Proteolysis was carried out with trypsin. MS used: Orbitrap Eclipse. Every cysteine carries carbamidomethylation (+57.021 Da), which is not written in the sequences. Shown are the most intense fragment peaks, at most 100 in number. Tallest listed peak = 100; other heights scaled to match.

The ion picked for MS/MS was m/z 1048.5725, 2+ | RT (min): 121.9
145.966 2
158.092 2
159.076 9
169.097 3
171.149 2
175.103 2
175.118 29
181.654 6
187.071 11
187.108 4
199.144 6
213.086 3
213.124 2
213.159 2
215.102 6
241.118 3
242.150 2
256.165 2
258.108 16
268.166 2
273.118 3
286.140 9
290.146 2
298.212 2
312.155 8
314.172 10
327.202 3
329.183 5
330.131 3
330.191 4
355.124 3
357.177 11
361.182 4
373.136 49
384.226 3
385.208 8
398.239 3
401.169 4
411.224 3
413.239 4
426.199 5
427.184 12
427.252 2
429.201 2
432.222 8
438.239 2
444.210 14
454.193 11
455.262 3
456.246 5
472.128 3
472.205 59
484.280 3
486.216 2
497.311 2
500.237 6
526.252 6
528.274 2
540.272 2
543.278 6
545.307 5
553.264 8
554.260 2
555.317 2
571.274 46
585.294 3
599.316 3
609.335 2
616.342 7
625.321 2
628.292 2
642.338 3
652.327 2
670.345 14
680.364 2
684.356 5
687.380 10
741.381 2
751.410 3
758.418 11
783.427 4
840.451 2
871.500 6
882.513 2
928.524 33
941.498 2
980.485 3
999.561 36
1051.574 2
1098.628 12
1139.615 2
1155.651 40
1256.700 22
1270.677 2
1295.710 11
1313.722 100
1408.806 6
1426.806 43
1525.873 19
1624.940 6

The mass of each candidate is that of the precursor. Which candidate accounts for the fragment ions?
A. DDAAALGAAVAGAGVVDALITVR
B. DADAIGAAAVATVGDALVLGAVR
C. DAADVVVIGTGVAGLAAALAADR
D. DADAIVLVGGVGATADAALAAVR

Selected: C, DAADVVVIGTGVAGLAAALAADR.

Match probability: 99%
Fragment ions: 1313.722 is y15; 472.205 is b5; 373.136 is b4; 571.274 is b6; 1426.806 is y16; 1155.651 is y13; 999.561 is y11; 928.524 is y10; 175.118 is y1; 1256.700 is y14; 1525.873 is y17; 258.108 is b3; 670.345 is b7; 444.210 is a5; 1098.628 is y12; 758.418 is y8; 1295.710 is y15-H2O; 187.071 is b2; 357.177 is internal AADV; 454.193 is b5-H2O; 687.380 is y7; 314.172 is internal DVV; 159.076 is a2; 286.140 is internal ADV; 432.222 is y4; 553.264 is b6-H2O; 385.208 is internal ADVV; 616.342 is y6; 543.278 is a6; 1624.940 is y18; 1408.806 is y16-H2O; 199.144 is internal VV; 871.500 is y9; 215.102 is internal DV; 545.307 is y5; 329.183 is internal IGTG; 361.182 is y3; 187.108 is internal DV-CO; 413.239 is internal DVVV; 783.427 is b8; 355.124 is b4-H2O; 327.202 is internal LAAA; 599.316 is y6-NH3; 273.118 is y2-NH3; 652.327 is b7-H2O; 528.274 is y5-NH3; 298.212 is internal VVV; 840.451 is b9; 158.092 is y1-NH3; 171.149 is internal VV-CO; 941.498 is b10; 256.165 is internal LAA; 290.146 is y2; 213.159 is internal VI; 242.150 is internal AGL